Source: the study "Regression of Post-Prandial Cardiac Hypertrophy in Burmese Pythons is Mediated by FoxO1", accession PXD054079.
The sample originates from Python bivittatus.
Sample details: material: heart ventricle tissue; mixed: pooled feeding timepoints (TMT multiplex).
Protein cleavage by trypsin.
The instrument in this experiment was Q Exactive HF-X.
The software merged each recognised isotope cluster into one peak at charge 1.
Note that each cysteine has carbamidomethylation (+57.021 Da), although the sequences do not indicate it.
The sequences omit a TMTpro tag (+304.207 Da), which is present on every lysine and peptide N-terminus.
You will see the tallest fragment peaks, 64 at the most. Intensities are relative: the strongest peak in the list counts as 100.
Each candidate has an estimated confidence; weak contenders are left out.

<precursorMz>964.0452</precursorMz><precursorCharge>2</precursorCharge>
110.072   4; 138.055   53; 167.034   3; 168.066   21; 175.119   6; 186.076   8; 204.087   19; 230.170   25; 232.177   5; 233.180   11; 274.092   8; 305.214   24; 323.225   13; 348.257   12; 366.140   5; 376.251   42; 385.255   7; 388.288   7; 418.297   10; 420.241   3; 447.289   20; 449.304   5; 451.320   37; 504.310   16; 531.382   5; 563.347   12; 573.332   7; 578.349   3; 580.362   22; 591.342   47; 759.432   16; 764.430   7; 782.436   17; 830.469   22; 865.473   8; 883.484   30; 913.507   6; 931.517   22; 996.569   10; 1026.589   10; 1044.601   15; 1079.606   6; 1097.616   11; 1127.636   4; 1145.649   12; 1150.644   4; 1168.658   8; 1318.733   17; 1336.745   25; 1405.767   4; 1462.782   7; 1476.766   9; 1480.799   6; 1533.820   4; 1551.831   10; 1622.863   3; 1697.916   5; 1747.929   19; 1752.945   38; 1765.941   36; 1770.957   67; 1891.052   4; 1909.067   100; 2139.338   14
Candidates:
1. AAGSPAATITW(ox)EK (confidence 90%)
Modified residues: oxidation on W11
Formula: C74[13C]14H141N17[15N]4O26
Calculated mass: 1926.0708 Da
Matched intensity: 51%
Cleavages seen: 11 of 12
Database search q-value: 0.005
Residues whose order the peaks leave open: P5-A6
Fragment assignments: 451.320 is y1; 580.362 is y2; 782.436 is y3; 883.484 is y4; 996.569 is y5; 1097.616 is y6; 1168.658 is y7; 1336.745 is y9; 1480.799 is y11; 1551.831 is y12; 376.251 is b1; 447.289 is b2; 504.310 is b3; 591.342 is b4; 759.432 is b6; 830.469 is b7; 931.517 is b8; 1044.601 is b9; 1145.649 is b10; 1476.766 is b12; 764.430 is y3-H2O; 865.473 is y4-H2O; 1079.606 is y6-H2O; 1150.644 is y7-H2O; 1318.733 is y9-H2O; 1405.767 is y10-H2O; 1462.782 is y11-H2O; 1533.820 is y12-H2O; 573.332 is b4-H2O; 913.507 is b8-H2O; 1026.589 is b9-H2O; 1127.636 is b10-H2O; 348.257 is a1; 563.347 is a4; 305.214 is tag ion